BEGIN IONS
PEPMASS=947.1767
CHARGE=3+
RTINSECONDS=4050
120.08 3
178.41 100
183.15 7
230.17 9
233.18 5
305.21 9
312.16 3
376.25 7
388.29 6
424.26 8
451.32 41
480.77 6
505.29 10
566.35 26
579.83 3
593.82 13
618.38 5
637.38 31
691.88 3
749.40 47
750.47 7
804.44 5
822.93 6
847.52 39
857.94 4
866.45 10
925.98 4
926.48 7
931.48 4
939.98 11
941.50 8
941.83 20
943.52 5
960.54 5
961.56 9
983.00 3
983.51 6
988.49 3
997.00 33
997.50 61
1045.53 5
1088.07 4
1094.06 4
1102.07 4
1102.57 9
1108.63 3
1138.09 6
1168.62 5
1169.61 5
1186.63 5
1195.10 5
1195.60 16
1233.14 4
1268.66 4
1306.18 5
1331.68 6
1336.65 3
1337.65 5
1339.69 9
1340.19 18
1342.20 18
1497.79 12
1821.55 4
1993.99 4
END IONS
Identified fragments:
  451.32 y1
  566.35 y2
  637.38 y3
  750.47 y4
  847.52 y5
  424.26 y5++
  961.56 y6
  1108.63 y7
  376.25 b1
  505.29 b2
  618.38 b3
  804.44 b5
  960.54 b6
  480.77 b6++
  1186.63 b8
  593.82 b8++
  691.88 b10++
  1497.79 b11
  749.40 b11++
  822.93 b12++
  866.45 b13++
  939.98 b14++
  997.00 b15++
  1045.53 b16++
  1102.07 b17++
  1195.10 b19++
  1102.57 y17-H2O++
  943.52 b6-NH3
  1168.62 b8-H2O
  1169.61 b8-NH3
  988.49 b15-NH3++
  941.50 precursor-NH3+++
  312.16 PVD internal
  120.08 immonium F
  305.21 whole tag
  941.83 precursor-NH3+++ iso1
  997.50 b15++ iso1
Shortlist:
  (tmtpro)-AELGERPEPVDFSFNPLADK(tmtpro) [very high]
Calculated monoisotopic mass: 2838.5049 Da
Error: +1.2 ppm
Cleavages seen: 16 of 19
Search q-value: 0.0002

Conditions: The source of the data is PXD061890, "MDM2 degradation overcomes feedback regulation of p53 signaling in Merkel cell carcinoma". The sample derives from Homo sapiens. Proteins were cut into peptides with trypsin. Fragment spectra were generated by HCD and measured on Orbitrap Fusion Lumos.